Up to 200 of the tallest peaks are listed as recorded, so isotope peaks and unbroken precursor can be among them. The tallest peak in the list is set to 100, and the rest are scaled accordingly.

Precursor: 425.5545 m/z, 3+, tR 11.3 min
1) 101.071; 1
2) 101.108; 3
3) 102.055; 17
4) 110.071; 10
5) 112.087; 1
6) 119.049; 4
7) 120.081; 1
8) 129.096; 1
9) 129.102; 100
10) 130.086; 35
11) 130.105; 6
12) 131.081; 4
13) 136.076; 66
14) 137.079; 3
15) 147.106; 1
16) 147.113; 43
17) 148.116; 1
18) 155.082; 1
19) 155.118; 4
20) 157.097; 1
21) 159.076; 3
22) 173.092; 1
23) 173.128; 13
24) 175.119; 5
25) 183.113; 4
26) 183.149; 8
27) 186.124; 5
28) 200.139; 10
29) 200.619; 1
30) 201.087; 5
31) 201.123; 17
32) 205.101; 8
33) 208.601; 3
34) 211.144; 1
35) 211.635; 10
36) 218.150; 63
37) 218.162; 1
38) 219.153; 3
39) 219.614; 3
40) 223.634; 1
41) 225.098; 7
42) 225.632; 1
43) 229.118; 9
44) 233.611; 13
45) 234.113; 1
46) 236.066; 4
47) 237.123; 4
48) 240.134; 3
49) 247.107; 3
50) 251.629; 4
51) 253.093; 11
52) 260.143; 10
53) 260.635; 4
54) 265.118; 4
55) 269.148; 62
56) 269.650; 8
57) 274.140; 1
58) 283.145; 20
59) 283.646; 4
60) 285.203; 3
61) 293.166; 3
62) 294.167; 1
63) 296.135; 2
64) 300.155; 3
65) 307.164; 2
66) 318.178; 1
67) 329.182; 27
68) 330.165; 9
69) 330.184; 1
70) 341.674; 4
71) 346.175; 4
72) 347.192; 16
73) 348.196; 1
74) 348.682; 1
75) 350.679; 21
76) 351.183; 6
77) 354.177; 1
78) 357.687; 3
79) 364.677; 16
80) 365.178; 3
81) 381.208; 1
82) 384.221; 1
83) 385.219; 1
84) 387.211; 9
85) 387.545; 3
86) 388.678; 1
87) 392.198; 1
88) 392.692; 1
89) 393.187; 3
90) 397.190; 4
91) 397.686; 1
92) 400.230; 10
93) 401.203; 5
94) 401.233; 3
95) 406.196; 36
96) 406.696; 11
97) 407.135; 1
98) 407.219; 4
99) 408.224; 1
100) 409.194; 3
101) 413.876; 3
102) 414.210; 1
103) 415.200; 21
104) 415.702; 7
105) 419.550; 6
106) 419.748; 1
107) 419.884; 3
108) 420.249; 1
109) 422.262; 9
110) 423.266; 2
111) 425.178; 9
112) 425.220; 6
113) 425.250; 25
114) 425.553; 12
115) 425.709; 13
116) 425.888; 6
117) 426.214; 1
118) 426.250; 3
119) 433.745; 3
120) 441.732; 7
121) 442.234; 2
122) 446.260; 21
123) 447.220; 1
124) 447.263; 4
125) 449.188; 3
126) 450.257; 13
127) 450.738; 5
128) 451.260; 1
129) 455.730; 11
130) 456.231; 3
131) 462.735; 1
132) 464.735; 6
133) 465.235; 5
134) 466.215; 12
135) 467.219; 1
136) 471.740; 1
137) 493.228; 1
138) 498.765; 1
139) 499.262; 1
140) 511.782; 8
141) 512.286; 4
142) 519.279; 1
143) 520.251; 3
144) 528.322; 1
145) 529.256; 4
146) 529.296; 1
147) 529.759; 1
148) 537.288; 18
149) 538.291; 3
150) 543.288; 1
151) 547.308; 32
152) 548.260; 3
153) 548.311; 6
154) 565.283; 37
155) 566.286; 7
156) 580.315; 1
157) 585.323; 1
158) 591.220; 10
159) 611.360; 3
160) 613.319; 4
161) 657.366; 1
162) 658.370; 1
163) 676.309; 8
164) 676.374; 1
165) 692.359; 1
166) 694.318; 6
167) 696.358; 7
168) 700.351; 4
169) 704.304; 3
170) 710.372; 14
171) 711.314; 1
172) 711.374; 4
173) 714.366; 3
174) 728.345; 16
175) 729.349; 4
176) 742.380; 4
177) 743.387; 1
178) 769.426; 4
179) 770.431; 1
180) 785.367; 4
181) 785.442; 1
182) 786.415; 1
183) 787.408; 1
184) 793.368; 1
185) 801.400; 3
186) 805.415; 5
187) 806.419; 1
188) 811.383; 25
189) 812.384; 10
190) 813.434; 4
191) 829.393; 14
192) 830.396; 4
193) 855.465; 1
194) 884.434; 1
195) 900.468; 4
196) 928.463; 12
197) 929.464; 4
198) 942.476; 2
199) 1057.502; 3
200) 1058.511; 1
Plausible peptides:
1. DHRGVYTVEAK - firm
Mods: none
Molecular formula: C55H87N17O18
Theoretical neutral mass: 1273.6415 Da
Mass error: +0.1 ppm
Bond coverage: 10 of 10
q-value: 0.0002
Protein match: Titin (TTN, Q8WZ42)
Location: 28951-28961
Measured neutral mass: 1273.642 Da
Matched peaks:
mz,ion
147.113,y1
218.150,y2
347.192,y3
446.260,y4
223.634,y4 2+
547.308,y5
710.372,y6
511.782,y9 2+
580.315,y10 2+
387.211,y10 3+
253.093,b2
409.194,b3
205.101,b3 2+
466.215,b4
233.611,b4 2+
565.283,b5
283.145,b5 2+
728.345,b6
364.677,b6 2+
829.393,b7
415.200,b7 2+
928.463,b8
464.735,b8 2+
1057.502,b9
529.256,b9 2+
129.102,y1-H2O
130.086,y1-NH3
200.139,y2-H2O
201.123,y2-NH3
329.182,y3-H2O
330.165,y3-NH3
529.296,y5-H2O
692.359,y6-H2O
449.188,b4-NH3
548.260,b5-NH3
274.140,b5-H2O 2+
711.314,b6-NH3
811.383,b7-H2O
406.196,b7-H2O 2+
455.730,b8-H2O 2+
520.251,b9-H2O 2+
225.098,a2
537.288,a5
700.351,a6
801.400,a7
900.468,a8
419.550,precursor-H2O 3+
425.553,precursor 3+
157.097,int(GV)
173.092,int(EA-CO)
201.087,int(EA)
229.118,int(VE)
237.123,int(YT-CO)
247.107,int(YT-H2O)
265.118,int(YT)
294.167,int(HR)
300.155,int(VEA)
401.203,int(TVEA)
450.257,int(HRGV)
493.228,int(YTVE)
101.108,imm(K)
102.055,imm(E)
110.071,imm(H)
112.087,imm(R-NH3)
136.076,imm(Y)
130.105,y1-H2O iso1
137.079,imm(Y) iso1
148.116,y1 iso1
219.153,y2 iso1
234.113,b4 2+ iso1
283.646,b5 2+ iso1
330.184,y3-H2O iso1
348.196,y3 iso1
365.178,b6 2+ iso1
387.545,y10 3+ iso1
406.696,b7-H2O 2+ iso1
415.702,b7 2+ iso1
419.884,precursor-H2O 3+ iso1
425.888,precursor 3+ iso1
447.263,y4 iso1
451.260,int(HRGV) iso1
456.231,b8-H2O 2+ iso1
465.235,b8 2+ iso1
467.219,b4 iso1
512.286,y9 2+ iso1
529.759,b9 2+ iso1
538.291,a5 iso1
548.311,y5 iso1
566.286,b5 iso1
711.374,y6 iso1
729.349,b6 iso1
812.384,b7-H2O iso1
830.396,b7 iso1
929.464,b8 iso1
1058.511,b9 iso1

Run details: Derived from Homo sapiens. Conditions of this sample: material: right atrium biopsy; clinical group: mitral valve regurgitation; fraction: 6. Proteins were digested with trypsin. Instrument and fragmentation method: Q Exactive, HCD.